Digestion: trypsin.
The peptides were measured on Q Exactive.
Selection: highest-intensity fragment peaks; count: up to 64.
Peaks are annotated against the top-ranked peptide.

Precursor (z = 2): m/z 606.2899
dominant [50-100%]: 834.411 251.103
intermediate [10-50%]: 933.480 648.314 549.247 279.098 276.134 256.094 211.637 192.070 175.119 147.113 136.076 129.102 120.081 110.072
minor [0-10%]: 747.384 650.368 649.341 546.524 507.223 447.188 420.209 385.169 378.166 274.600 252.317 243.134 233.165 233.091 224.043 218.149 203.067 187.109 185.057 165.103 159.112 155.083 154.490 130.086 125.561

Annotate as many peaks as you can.
- 136.076: Y immonium
- 159.112: internal-VS-CO
- 175.119: y1+
- 187.109: internal-VS
- 251.103: a2+
- 279.098: b2+
- 378.166: b3+
- 447.188: b4-H2O+
- 549.247: y4+
- 648.314: y5+
- 747.384: y6+
- 834.411: y7+
- 933.480: y8+

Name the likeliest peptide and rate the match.
DYVSVVENMR (almost certain)